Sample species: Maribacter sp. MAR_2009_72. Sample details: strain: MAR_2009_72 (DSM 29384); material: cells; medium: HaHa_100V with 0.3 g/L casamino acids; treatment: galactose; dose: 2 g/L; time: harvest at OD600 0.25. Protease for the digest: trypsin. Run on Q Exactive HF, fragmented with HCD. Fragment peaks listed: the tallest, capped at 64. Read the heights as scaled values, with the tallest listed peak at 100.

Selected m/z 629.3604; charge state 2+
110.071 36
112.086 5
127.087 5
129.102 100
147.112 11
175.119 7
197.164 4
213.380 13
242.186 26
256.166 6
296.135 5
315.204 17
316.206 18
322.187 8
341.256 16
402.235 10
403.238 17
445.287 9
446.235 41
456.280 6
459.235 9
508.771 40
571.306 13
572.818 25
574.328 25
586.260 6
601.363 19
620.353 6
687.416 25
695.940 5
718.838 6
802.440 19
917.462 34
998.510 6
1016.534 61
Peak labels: 1016.534 = y9, 446.235 = y4, 508.771 = y9²⁺, 917.462 = y8, 242.186 = b2, 574.328 = y5, 687.416 = y6, 572.818 = y10²⁺, 802.440 = y7, 341.256 = b3, 571.306 = b5, 459.235 = y8²⁺, 175.119 = y1, 456.280 = b4, 620.353 = parent-H2O²⁺, 112.086 = Imm-R-NH3
Match: LKVDDIKPSSR
Estimated confidence: confident, 99%
Other contenders: none
Formula: C54H96N16O18
Bonds covered: 8 of 10
Measured neutral mass: 1256.706 Da
Order taken from the database: P8-S10